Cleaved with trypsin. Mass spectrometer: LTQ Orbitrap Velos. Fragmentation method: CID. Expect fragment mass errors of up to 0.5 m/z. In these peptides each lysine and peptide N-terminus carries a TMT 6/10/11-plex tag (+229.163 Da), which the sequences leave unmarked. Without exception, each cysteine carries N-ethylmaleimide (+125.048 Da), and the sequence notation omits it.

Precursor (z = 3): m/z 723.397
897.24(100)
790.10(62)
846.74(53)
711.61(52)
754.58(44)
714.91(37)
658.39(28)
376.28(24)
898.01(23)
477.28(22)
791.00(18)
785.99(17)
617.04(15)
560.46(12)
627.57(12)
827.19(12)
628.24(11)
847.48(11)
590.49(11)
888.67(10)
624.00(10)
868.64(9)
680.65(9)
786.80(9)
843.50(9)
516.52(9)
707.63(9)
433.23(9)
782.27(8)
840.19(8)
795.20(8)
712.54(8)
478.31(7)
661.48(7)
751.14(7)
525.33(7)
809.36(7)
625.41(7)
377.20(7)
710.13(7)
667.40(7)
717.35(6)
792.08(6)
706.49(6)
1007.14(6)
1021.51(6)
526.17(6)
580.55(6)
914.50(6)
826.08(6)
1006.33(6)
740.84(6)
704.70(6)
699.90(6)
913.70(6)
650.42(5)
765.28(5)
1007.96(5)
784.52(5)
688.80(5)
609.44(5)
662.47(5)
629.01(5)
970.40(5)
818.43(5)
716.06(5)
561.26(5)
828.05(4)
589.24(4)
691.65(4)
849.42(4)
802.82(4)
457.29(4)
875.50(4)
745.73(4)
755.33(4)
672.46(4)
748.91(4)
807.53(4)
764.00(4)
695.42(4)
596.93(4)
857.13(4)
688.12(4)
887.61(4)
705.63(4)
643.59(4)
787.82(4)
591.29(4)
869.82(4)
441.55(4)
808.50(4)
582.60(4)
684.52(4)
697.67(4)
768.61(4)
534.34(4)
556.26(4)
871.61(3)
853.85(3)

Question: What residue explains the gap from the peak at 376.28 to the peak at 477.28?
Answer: The spacing of 101.00 matches threonine (T), whose residue mass is 101.05.

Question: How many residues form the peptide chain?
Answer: Peptide length = 15 residues.

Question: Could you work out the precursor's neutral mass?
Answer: 2167.169 Da; that is (m/z − 1.00728) times 3.

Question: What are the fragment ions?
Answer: y(1) = 376.28, y(2) = 477.28, y(3) = 590.49, y(4) = 661.48, b(8)^2 = 560.46, b(11)^2 = 754.58, b(12)^2 = 790.10, b(13)^2 = 846.74, b(14)^2 = 897.24, y(1) isotope = 377.20, y(2) isotope = 478.31, y(3) isotope = 591.29

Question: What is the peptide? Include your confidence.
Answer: LDDSQMEALQFALTK - 0.99

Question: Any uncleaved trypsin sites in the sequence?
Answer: Zero.